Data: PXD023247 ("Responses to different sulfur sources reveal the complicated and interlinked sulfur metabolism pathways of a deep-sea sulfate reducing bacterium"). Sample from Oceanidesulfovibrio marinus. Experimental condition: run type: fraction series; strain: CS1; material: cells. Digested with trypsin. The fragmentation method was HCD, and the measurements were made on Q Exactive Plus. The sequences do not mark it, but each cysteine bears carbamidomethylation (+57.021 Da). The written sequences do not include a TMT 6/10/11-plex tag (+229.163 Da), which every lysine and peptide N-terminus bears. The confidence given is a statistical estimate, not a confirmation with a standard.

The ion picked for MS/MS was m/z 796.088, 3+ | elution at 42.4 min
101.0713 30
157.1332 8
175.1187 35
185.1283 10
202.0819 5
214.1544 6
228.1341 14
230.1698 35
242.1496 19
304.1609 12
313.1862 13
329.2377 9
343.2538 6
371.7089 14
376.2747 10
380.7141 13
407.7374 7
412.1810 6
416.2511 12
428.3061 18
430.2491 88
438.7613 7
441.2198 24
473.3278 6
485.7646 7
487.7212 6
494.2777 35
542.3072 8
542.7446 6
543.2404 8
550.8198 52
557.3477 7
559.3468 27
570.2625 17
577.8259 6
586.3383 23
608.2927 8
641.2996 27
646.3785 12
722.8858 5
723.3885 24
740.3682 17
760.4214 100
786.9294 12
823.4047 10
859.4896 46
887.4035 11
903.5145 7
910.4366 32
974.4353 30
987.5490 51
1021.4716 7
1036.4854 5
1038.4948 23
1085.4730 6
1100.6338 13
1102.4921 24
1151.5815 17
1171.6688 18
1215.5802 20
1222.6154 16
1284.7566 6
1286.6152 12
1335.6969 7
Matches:
* VVMSNVQLALQSM[+15.9949]VAEHER (confidence 0.99)
Molecular formula: C98[13C]4H173N28[15N]O32S2 | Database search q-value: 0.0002 | Taxon: Oceanidesulfovibrio marinus | Stretches of unproven order: none
What each peak is: 101.0713 [immonium Q] | 157.1332 [internal LA-CO] | 175.1187 [y1] | 185.1283 [internal LA] | 202.0819 [internal SN] | 214.1544 [internal QL-CO] | 228.1341 [internal VQ] | 230.1698 [whole tag] | 242.1496 [internal QL] | 304.1609 [y2] | 313.1862 [internal QLA] | 329.2377 [b1] | 428.3061 [b2] | 441.2198 [y3] | 487.7212 [y8^2] | 542.7446 [y9-H2O^2] | 543.2404 [y9-NH3^2] | 559.3468 [b3] | 570.2625 [y4] | 608.2927 [y10^2] | 641.2996 [y5] | 646.3785 [b4] | 740.3682 [y6] | 760.4214 [b5] | 823.4047 [y7-CH4SO] | 859.4896 [b6] | 887.4035 [y7] | 910.4366 [y8-CH4SO] | 974.4353 [y8] | 987.5490 [b7] | 1038.4948 [y9-CH4SO] | 1085.4730 [y9-NH3] | 1100.6338 [b8] | 1102.4921 [y9] | 1151.5815 [y10-CH4SO] | 1171.6688 [b9] | 1215.5802 [y10] | 1222.6154 [y11-CH4SO] | 1284.7566 [b10] | 1286.6152 [y11] | 1335.6969 [y12-CH4SO]